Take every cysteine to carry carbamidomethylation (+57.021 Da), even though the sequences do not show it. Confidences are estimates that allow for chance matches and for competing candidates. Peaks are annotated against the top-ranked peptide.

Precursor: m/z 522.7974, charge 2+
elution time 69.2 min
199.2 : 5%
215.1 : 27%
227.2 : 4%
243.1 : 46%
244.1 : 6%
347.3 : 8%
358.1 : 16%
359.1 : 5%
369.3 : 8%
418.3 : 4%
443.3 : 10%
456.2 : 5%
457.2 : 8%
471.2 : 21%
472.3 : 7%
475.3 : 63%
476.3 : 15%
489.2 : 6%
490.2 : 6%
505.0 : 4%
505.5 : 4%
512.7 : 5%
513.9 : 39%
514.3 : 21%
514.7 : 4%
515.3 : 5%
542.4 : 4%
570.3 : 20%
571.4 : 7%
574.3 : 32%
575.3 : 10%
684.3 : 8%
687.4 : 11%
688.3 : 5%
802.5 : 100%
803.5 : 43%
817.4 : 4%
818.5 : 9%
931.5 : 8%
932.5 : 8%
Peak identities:
y3	347.3
y4	418.3
y5	475.3
y6	574.3
y7	687.4
y8	802.5
y9	931.5
b2	243.1
b3	358.1
b4	471.2
b5	570.3
a2	215.1
a4	443.3
a5	542.4
y9-H2O 2+ or y5-H2O	457.2
prec-H2O 2+	513.9
b3 13C	359.1
b4 13C	472.3
y5 13C	476.3
b5 13C	571.4
y6 13C	575.3
y7 13C	688.3
y8 13C	803.5
Best match: IEDLVGASLK (prob. 0.99)
Modified residues: none | Formula: C46H81N11O16 | Calculated monoisotopic mass: 1043.5863 Da | Precursor error: -5.8 ppm | Intensity explained: 82% | Residues the ladder does not order: S8-K10

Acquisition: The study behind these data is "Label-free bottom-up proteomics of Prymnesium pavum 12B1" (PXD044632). Sample species: Prymnesium parvum. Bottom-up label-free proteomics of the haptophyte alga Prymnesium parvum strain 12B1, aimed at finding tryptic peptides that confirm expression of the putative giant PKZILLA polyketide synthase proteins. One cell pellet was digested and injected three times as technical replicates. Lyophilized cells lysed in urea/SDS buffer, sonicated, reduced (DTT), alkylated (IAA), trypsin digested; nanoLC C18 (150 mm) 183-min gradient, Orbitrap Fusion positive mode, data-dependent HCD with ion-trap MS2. Recorded for this sample: strain: 12B1; material: lyophilized cell pellet; extract: tryptic peptides (urea/SDS lysate). Protein cleavage by trypsin. MS2 spectra: CID, acquired on Orbitrap Fusion. Fragments were measured at unit resolution, so match them within 0.5 m/z.